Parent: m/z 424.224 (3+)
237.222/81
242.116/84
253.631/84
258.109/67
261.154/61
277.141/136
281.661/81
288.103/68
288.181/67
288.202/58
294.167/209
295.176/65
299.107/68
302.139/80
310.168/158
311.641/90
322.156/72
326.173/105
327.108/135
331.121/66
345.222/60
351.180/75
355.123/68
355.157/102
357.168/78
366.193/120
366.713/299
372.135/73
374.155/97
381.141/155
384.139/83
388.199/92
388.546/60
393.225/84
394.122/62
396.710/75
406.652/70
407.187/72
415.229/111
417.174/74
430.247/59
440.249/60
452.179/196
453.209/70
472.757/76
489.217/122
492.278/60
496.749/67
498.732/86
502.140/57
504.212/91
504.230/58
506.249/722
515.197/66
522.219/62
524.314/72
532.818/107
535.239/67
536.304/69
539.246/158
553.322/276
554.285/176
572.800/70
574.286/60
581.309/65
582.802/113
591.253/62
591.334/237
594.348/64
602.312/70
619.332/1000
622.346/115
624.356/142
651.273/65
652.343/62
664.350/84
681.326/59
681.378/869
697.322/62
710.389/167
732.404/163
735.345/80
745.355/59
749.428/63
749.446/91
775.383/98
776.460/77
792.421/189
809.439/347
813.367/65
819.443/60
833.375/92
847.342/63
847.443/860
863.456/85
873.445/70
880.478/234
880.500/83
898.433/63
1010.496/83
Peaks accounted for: b4^2 (253.631), y2 (261.154), b2-17 (277.141), b2 (294.167), b5^2 (310.168), int. PDL (326.173), b6^2 (366.713), y3-17 (407.187), b4-17 (489.217), b8-18^2 (496.749), b4 (506.249), y4-17 (522.219), y4 (539.246), int. PDLLD (554.285), a5 (591.334), b5-17 (602.312), b5 (619.332), y5 (652.343), b6 (732.404), a7 (819.443), b7 (847.443), b8 (1010.496)
Best match: HRPDLLDYNK
Match confidence: confident
PTMs: none
Matched intensity: 39%
Bond coverage: 6 of 9

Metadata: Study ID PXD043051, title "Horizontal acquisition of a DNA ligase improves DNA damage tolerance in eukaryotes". The sample originates from Adineta vaga. Enzyme: trypsin. Data acquired on timsTOF Pro.